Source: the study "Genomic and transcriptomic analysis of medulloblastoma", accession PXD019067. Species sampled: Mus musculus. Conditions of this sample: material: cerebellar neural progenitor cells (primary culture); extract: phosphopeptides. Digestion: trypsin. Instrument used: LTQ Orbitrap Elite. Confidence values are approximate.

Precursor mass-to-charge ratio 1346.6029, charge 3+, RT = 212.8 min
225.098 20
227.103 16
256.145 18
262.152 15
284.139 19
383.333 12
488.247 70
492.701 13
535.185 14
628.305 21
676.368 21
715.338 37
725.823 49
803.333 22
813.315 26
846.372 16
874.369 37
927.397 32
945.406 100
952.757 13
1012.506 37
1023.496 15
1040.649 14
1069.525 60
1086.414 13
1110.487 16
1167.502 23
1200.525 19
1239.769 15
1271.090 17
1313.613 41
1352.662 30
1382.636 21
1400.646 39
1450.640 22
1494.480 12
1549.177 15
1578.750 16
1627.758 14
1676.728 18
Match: HSSFADTGAAPSALSPES[Phospho]PVLATSPEPWGPSLSAS[Phospho]PESR [0.70]; alternatively HSSFADTGAAPSALSPESPVLATS[Phospho]PEPWGPSLSAS[Phospho]PESR [0.15]
Same sequence; the site is what is uncertain.
From protein: Chromosome alignment-maintaining phosphoprotein 1 (Champ1, Q8K327)
Organism: Mus musculus
Precursor neutral mass: 4036.787 Da
Annotated peaks for the leading candidate: y2+ +SR 262.15, y4+ +PE 488.25, y7+ +SAS[Phospho] 813.32, y10+ +PSL 1110.49, y11+ +G 1167.50, y13+ +PW 1450.64, y13++ 725.82, y15+ +PE 1676.73, b2+ +HS 225.10, b8+ 803.33, b9+ +A 874.37, b10+ +A 945.41, b13+ +PSA 1200.53, b14+ +L 1313.61, b15+ +S 1400.65, y6-H3PO4+ 628.31, y7-H3PO4+ 715.34, y10-H3PO4+ 1012.51, y11-H3PO4+ 1069.53, y13-H3PO4+ 1352.66, y15-H3PO4+ 1578.75, b10-H2O+ 927.40, b15-H2O+ 1382.64, a3+ 284.14, a9+ 846.37, PE internal 227.10